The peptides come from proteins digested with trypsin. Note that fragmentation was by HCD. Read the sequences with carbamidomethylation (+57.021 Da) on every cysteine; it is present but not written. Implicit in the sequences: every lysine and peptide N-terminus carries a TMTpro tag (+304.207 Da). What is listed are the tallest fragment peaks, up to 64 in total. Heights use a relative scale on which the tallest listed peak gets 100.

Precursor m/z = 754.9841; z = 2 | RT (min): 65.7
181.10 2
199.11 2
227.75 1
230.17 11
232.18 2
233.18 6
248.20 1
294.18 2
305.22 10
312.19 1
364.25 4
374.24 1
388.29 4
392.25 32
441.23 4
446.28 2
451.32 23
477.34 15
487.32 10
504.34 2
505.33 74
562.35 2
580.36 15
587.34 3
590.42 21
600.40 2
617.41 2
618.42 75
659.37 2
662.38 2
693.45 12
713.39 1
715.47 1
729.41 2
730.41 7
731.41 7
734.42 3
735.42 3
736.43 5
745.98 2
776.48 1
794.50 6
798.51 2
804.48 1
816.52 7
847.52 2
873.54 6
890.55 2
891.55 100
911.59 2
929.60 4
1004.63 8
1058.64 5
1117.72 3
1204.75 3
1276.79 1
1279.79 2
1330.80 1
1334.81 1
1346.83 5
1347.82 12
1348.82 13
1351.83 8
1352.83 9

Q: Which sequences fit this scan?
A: SLIPTLEK [0.90]; alternatively SLLPTLEK [0.10]
I/L variants: identical fragment masses.

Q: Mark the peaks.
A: 181.10 internal PT-H2O; 199.11 internal PT; 294.18 internal IPT-H2O; 305.22 whole tag; 312.19 internal IPT; 364.25 a1; 392.25 b1; 441.23 internal PTLE; 446.28 y5²⁺; 451.32 y1; 477.34 a2; 487.32 b2-H2O; 505.33 b2; 562.35 y2-H2O; 580.36 y2; 590.42 a3; 600.40 b3-H2O; 618.42 b3; 693.45 y3; 715.47 b4; 745.98 precursor-H2O²⁺; 776.48 y4-H2O; 794.50 y4; 798.51 b5-H2O; 816.52 b5; 873.54 y5-H2O; 891.55 y5; 911.59 b6-H2O; 929.60 b6; 1004.63 y6; 1058.64 b7; 1117.72 y7

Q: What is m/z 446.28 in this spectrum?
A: What appears at m/z 446.28 is y5²⁺, namely the last 5 residues (PTLEK), charge 2+.

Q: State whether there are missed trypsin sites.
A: Missed cleavages: none.